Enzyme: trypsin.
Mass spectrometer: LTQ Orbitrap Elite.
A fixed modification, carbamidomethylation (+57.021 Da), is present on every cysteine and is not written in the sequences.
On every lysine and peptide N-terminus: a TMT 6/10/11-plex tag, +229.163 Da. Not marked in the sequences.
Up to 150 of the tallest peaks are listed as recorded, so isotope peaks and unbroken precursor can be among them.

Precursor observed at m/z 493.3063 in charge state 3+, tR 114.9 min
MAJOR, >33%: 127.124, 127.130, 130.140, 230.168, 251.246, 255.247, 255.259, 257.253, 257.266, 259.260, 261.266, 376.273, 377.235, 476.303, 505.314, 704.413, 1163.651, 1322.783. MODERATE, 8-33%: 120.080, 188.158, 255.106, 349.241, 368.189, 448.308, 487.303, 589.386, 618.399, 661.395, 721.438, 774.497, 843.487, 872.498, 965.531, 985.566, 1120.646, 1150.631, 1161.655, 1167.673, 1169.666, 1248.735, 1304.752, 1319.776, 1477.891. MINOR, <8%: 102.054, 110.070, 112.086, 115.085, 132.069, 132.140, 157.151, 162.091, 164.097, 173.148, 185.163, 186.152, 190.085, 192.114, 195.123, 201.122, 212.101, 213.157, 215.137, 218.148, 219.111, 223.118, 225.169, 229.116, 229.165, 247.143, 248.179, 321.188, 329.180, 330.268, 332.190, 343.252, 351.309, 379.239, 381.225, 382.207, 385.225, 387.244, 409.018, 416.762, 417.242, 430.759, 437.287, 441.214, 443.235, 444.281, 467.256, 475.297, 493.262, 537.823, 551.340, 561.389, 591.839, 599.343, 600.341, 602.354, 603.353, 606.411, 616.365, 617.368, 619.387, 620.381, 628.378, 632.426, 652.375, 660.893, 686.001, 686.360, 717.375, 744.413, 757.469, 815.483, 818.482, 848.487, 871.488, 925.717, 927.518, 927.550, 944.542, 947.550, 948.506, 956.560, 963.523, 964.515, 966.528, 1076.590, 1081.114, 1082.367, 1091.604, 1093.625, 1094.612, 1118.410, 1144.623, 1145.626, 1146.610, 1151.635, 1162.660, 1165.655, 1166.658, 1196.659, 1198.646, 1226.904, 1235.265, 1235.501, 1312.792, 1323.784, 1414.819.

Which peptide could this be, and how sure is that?
FVLDRLEK
Reliability: 99%

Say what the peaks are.
127.124 = reporter ion, 230.168 = whole tag, 127.130 = reporter ion, 130.140 = reporter ion, 476.303 = b2, 505.314 = y2, 377.235 = b1, 704.413 = b4, 376.273 = y1, 618.399 = y3, 774.497 = y4, 843.487 = b5-NH3, 589.386 = b3, 872.498 = y5-NH3, 349.241 = a1, 120.080 = immonium F, 487.303 = b6²⁺, 448.308 = a2, 112.086 = immonium R-NH3, 430.759 = b5²⁺, 757.469 = y4-NH3, 379.239 = y4-NH3²⁺, 551.340 = y7²⁺, 561.389 = a3, 102.054 = immonium E, 956.560 = b6-NH3

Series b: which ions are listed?
b1, b2, b3, b4, b5 and b6.